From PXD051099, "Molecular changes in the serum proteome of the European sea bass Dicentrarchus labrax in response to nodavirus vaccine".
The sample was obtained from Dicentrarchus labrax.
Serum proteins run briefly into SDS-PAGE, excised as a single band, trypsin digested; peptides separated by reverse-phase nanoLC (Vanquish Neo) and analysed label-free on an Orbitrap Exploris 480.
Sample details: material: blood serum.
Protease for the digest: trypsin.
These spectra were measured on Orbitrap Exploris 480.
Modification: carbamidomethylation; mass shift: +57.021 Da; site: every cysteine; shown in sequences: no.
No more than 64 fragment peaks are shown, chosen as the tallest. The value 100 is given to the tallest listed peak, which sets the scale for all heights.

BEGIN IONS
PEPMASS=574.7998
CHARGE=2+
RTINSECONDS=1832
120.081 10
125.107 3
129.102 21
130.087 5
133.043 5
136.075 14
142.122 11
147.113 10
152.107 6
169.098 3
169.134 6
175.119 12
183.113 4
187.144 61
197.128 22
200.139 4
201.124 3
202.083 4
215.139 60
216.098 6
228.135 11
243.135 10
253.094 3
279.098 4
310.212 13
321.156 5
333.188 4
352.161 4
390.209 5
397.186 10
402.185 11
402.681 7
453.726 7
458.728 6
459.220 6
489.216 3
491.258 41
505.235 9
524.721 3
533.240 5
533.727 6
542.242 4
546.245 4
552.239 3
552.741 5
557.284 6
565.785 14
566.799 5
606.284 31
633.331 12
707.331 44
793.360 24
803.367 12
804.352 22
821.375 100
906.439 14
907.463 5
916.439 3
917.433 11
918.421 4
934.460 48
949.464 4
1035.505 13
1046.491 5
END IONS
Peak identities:
175.119 → y1
187.144 → a2
197.128 → b2-H2O
200.139 → int(IN-CO)
215.139 → b2
216.098 → int(NT)
228.135 → int(IN)
310.212 → b3-H2O
333.188 → y3
402.185 → y8-H2O²⁺
402.681 → y8-NH3²⁺
458.728 → y9-H2O²⁺
459.220 → y9-NH3²⁺
491.258 → y5
606.284 → y6
707.331 → y7
803.367 → y8-H2O
804.352 → y8-NH3
821.375 → y8
916.439 → y9-H2O
917.433 → y9-NH3
934.460 → y9
1035.505 → y10
Suggested sequence: LTINTDGTTGR (confident)
Modifications: none
Monoisotopic mass: 1147.5833 Da
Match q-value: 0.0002
Source protein: Complement C3 (LOC127354389, A0A8C4HN87)
Residues: 409-419
Organism: Dicentrarchus labrax
Observed mass: 1147.585 Da